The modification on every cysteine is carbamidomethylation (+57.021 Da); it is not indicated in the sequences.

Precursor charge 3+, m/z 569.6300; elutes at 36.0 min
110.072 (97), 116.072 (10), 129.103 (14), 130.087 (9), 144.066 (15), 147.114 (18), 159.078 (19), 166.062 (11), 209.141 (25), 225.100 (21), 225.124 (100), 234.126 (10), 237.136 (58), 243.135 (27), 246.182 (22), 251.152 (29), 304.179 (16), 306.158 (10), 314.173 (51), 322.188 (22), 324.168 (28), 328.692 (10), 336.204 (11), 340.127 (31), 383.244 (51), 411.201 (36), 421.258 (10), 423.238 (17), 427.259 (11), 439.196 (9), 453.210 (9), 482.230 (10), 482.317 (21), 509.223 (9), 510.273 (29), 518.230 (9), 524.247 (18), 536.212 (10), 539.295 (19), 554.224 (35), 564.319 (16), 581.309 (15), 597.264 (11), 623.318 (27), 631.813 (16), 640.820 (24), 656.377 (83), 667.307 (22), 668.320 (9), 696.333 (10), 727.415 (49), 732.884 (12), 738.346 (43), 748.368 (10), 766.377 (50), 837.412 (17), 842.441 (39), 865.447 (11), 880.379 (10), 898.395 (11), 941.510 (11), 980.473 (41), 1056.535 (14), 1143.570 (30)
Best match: [Acetyl]-TVAIHSDVDASSVHVK
Estimated confidence: near certain
Modifications: acetylation on the N-terminus | Elemental formula: C73H119N21O26 | Calculated mass: 1705.8635 Da | Mass error: +2.7 ppm | Intensity explained: 76% | Bond coverage: 13 of 15 | Organism: Homo sapiens | Precursor neutral mass: 1705.868 Da
Explained peaks:
110.072 H immonium
116.072 a1
129.103 y1-H2O
130.087 y1-NH3
144.066 b1
147.114 y1
159.078 int(AS)
209.141 int(VH-CO)
225.100 int(HS)
225.124 b2-H2O
237.136 int(VH)
243.135 b2
246.182 y2
251.152 int(IH)
306.158 int(SVH-H2O)
314.173 b3
322.188 int(AIH)
324.168 int(SVH)
328.692 y6^2
336.204 int(VHV)
340.127 int(HSD)
383.244 y3
411.201 int(SSVH)
421.258 int(VAIH)
423.238 int(SVHV)
427.259 b4
439.196 int(HSDV)
453.210 int(IHSD)
564.319 b5
631.813 y12-H2O^2
640.820 y12^2
656.377 y6
727.415 y7
732.884 y14^2
748.368 b7-H2O
766.377 b7
842.441 y8
865.447 b8
941.510 y9
980.473 b9
1056.535 y10
1143.570 y11

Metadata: Sample source (organism): Homo sapiens. enzyme=trypsin. Dissociation method: HCD.